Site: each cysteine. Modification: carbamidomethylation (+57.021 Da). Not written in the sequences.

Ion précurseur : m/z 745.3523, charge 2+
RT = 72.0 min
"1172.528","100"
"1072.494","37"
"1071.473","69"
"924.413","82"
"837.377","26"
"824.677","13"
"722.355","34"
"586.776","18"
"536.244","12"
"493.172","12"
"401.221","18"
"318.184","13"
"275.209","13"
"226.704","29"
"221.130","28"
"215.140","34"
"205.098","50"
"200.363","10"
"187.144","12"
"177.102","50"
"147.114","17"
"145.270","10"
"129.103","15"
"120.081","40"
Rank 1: GFITFSDSECAKK (0.99)
Elemental formula: C65H100N16O22S
Calculated monoisotopic mass: 1488.6919 Da
Intensity explained: 81%
Backbone bonds with an ion: 8 of 12
Protein: RNA-binding protein 39 (RBM39, Q14498)
Protein positions: 294-306
Organism: Homo sapiens
Precursor neutral mass: 1488.690 Da
Fragment ions: [(120.081, "Imm-F"), (129.103, "y1-H2O"), (147.114, "y1"), (177.102, "a2"), (187.144, "internal-IT-CO"), (205.098, "b2"), (215.140, "internal-IT"), (275.209, "y2"), (318.184, "b3"), (401.221, "b4-H2O"), (536.244, "y9++"), (586.776, "y10++"), (722.355, "y6"), (837.377, "y7"), (924.413, "y8"), (1071.473, "y9"), (1172.528, "y10")]

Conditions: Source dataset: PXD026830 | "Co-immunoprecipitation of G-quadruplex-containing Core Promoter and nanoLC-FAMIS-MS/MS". The sample under study is from Homo sapiens. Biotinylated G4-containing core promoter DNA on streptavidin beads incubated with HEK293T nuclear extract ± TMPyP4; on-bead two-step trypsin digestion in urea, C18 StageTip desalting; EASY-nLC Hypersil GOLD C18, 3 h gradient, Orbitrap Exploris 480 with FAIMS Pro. Conditions of this sample: strain: HEK293T; material: nuclear extract; extract: pull-down with biotinylated G4-containing core promoter DNA; treatment: vehicle (DMSO). Protease for the digest: trypsin. Acquisition details: instrument Orbitrap Exploris 480, fragmentation HCD.